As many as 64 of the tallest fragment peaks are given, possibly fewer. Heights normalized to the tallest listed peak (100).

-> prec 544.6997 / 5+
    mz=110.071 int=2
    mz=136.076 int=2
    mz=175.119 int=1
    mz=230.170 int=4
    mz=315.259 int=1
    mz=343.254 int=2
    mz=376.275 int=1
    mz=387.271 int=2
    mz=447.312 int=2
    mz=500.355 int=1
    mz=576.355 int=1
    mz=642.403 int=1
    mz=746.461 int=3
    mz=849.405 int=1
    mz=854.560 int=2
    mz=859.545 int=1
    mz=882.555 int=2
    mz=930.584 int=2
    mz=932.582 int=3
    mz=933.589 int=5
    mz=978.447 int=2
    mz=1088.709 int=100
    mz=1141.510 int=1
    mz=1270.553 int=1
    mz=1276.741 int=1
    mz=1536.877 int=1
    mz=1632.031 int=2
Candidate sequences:
- [+229.1629]-AK[+229.1629]SHPEVSIEHLGQVVQC[+57.0215]SR | low, 60%
Neutral mass: 2718.462 Da
Interpreted peaks:
    mz=110.071 int=2 imm H
    mz=136.076 int=2 none
    mz=175.119 int=1 y1
    mz=230.170 int=4 tag ion
    mz=315.259 int=1 none
    mz=343.254 int=2 none
    mz=376.275 int=1 none
    mz=387.271 int=2 none
    mz=447.312 int=2 none
    mz=500.355 int=1 none
    mz=576.355 int=1 none
    mz=642.403 int=1 none
    mz=746.461 int=3 none
    mz=849.405 int=1 none
    mz=854.560 int=2 a4
    mz=859.545 int=1 none
    mz=882.555 int=2 b4
    mz=930.584 int=2 none
    mz=932.582 int=3 none
    mz=933.589 int=5 none
    mz=978.447 int=2 none
    mz=1088.709 int=100 none
    mz=1141.510 int=1 none
    mz=1270.553 int=1 none
    mz=1276.741 int=1 b8-18
    mz=1536.877 int=1 b10
    mz=1632.031 int=2 none

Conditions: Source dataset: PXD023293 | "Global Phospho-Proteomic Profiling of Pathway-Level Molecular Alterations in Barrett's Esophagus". The material is from Homo sapiens. The sample: material: esophageal biopsy; multiplexed: Barrett's esophagus, paired adjacent normal and non-Barrett's control biopsies. Digestion protease: trypsin. The spectra were recorded on Q Exactive HF-X. Fragment m/z values are singly charged equivalents where a charge could be assigned, and as recorded otherwise.